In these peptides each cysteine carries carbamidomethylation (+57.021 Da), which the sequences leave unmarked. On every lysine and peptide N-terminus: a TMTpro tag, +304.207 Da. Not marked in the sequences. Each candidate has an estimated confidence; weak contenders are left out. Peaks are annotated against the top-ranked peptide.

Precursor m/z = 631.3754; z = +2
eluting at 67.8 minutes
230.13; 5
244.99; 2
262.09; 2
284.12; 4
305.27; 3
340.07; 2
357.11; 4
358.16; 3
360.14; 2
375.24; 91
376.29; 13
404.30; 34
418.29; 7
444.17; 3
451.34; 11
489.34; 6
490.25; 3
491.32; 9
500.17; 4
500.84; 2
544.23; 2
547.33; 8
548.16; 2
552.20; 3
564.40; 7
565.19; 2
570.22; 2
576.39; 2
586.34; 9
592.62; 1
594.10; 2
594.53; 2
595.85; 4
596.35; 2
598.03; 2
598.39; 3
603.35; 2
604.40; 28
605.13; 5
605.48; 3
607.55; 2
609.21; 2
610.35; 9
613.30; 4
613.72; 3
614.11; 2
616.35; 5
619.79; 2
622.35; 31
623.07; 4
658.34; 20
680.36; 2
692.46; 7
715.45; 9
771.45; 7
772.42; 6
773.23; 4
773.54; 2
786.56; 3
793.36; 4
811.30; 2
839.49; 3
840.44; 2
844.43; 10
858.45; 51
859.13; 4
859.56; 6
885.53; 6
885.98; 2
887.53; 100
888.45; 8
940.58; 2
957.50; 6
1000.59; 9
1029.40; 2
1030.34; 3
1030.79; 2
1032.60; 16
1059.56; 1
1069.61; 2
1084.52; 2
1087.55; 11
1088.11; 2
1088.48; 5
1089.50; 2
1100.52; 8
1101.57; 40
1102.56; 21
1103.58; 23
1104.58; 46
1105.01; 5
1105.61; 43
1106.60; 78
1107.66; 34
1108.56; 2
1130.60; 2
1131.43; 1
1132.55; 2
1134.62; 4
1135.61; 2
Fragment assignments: 262.09 y_2; 375.24 y_3; 404.30 b_1; 491.32 b_2; 576.39 a_3; 586.34 b_3-H2O; 604.40 b_3; 622.35 prec-H2O²⁺; 658.34 y_6; 771.45 y_7; 858.45 y_8; 887.53 b_6; 888.45 b_6 13C; 1000.59 b_7; 1069.61 b_8-H2O; 1087.55 b_8
Peptide candidates:
#1 VSLPADLSR: 99%
Elemental formula: C49[13C]7H97N13[15N]2O17
Calculated mass: 1260.7362 Da
Cleavages seen: 6 of 8
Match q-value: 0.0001
Source protein: Riboflavin synthase (KY5_1193c, A0A291Q3A3)
Location: 122-130
Residues the ladder does not order: P4-D6

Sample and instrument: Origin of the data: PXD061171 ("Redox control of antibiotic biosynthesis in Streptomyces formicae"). Sampled organism(s): Streptomyces formicae. Experimental condition: material: whole-cell biomass; medium: SFM agar; time: 5 days growth. Proteolysis was carried out with trypsin. Measured on Orbitrap Eclipse (CID). Low-resolution MS/MS; allow 0.5 m/z on fragment masses.